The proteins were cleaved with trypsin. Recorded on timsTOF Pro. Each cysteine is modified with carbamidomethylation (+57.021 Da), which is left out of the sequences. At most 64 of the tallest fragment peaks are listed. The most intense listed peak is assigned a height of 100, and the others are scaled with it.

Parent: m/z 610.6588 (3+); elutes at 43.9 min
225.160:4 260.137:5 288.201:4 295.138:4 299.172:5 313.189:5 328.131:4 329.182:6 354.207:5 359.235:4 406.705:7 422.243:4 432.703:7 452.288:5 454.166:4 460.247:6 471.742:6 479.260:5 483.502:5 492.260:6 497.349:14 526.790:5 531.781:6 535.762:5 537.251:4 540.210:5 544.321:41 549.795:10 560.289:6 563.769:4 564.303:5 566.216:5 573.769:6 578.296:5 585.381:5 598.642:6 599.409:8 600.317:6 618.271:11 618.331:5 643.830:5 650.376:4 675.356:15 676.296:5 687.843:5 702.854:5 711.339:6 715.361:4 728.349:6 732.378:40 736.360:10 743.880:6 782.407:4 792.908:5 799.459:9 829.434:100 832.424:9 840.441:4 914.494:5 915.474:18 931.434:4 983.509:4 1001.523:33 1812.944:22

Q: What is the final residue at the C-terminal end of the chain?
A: Arginine, written R.

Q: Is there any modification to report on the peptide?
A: No reportable modification.

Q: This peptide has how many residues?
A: The peptide has 19 residues.

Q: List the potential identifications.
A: KVGVLTSGGDSPGMNAAIR
Confidence: very strong, 99%

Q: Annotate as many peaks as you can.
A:
288.201 y_2 +IR
359.235 y_3 +A
544.321 y_5 +NA
675.356 y_6 +M
732.378 y_7 +G
829.434 y_8 +P
497.349 b_5
799.459 b_9
914.494 b_10 +D
1001.523 b_11 +S
549.795 b_12++ +P
578.296 b_13++ +G
643.830 b_14++ +M
736.360 b_16++ +NA
715.361 y_7-NH3
406.705 y_8-NH3++
535.762 y_11-H2O++
792.908 y_17-H2O++
983.509 b_11-H2O
492.260 b_11-H2O++
915.474 parent++

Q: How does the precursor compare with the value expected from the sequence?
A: The deviation from the calculated m/z of 610.6561 is +4.4 ppm.